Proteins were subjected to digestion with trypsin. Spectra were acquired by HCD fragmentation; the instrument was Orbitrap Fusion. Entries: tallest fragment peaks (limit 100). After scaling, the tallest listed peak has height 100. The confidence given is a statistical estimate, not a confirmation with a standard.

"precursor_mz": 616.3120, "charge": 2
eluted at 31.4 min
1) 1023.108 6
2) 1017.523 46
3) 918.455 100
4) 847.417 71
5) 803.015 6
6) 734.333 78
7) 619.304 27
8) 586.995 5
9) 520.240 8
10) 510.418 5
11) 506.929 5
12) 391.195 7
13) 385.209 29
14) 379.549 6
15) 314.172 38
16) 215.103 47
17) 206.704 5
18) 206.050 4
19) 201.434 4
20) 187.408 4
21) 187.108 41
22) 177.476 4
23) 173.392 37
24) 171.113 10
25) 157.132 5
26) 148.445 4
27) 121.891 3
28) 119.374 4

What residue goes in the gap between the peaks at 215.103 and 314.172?
A residue mass of 99.068, that of valine (V), matches the observed gap of 99.069.

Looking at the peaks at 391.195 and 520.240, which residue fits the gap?
The difference is 129.045, which corresponds to glutamate (E), residue mass 129.043.

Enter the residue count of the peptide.
Peptide length = 11 residues.

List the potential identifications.
* DVVAIDVESER, probability 0.99

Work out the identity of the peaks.
918.455,y(8)
734.333,y(6)
847.417,y(7)
215.103,b(2)
1017.523,y(9)
187.108,a(2)
314.172,b(3)
385.209,b(4)
619.304,y(5)
171.113,internal-VA
520.240,y(4)
391.195,y(3)

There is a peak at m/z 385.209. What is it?
m/z: 385.209 | Ion: b(4) | Description: the first 4 residues (DVVA), charge 1+